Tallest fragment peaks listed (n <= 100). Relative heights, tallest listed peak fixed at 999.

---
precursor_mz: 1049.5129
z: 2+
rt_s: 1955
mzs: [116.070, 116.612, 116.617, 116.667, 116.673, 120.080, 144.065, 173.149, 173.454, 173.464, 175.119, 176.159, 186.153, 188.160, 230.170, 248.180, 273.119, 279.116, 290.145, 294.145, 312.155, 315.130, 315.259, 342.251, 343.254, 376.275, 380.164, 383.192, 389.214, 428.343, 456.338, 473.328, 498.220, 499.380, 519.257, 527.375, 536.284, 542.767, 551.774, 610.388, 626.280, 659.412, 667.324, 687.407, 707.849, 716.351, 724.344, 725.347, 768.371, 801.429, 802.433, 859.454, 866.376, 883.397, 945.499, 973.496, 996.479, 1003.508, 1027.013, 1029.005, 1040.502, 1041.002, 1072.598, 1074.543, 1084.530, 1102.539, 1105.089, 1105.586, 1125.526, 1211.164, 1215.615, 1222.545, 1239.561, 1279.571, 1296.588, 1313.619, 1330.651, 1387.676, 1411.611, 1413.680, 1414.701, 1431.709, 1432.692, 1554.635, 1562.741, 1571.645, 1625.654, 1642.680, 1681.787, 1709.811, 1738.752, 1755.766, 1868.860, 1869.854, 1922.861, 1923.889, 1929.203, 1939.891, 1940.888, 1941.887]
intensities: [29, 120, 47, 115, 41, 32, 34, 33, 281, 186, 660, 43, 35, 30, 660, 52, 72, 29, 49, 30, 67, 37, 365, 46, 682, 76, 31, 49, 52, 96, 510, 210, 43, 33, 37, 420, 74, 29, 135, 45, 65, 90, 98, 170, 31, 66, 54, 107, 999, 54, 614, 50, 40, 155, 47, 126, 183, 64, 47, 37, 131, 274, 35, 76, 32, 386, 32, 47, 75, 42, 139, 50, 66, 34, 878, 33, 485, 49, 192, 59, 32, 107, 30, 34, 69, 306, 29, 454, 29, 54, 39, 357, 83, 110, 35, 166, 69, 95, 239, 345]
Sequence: (tmt)-LLAC(cam)DGNEIDTMFVDR (confidence 0.99)
Chemical formula: C86[13C]4H145N22[15N]O30S2; Theoretical neutral mass: 2097.0074 Da; Error: +1.8 ppm; Intensity explained: 75%; Backbone bonds with an ion: 15 of 15; Protein: Phosphatidylserine lipase ABHD16A (ABHD16A, O95870); Protein positions: 255-270; Organism: Homo sapiens; Precursor neutral mass: 2097.011 Da; Order taken from the database: none
Fragment assignments: 120.080 = imm. F, 175.119 = y1, 230.170 = whole tag, 273.119 = y2-NH3, 279.116 = int(MF), 290.145 = y2, 315.259 = a1, 343.254 = b1, 380.164 = int(TMF), 389.214 = y3, 428.343 = a2, 456.338 = b2, 499.380 = a3, 519.257 = y4-NH3, 527.375 = b3, 536.284 = y4, 659.412 = a4, 667.324 = y5, 687.407 = b4, 768.371 = y6, 802.433 = b5, 859.454 = b6, 866.376 = y7-NH3, 883.397 = y7, 945.499 = a7, 973.496 = b7, 996.479 = y8, 1040.502 = precursor-H2O^2, 1041.002 = precursor-NH3^2, 1074.543 = a8, 1084.530 = b8-H2O, 1102.539 = b8, 1125.526 = y9, 1215.615 = b9, 1222.545 = y10-NH3, 1239.561 = y10, 1279.571 = y11-NH3, 1296.588 = y11, 1313.619 = b10-NH3, 1330.651 = b10, 1411.611 = y12, 1413.680 = b11-H2O, 1431.709 = b11, 1562.741 = b12, 1571.645 = y13, 1625.654 = y14-NH3, 1642.680 = y14, 1709.811 = b13, 1738.752 = y15-NH3, 1755.766 = y15, 1923.889 = b15

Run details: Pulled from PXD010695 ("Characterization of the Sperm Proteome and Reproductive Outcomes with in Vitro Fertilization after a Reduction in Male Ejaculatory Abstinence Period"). Sample origin: Homo sapiens. The sample: material: sperm from semen; clinical group: normal. Digestion was done with trypsin. Mass spectrometer: Orbitrap Fusion. Fragmentation method: HCD.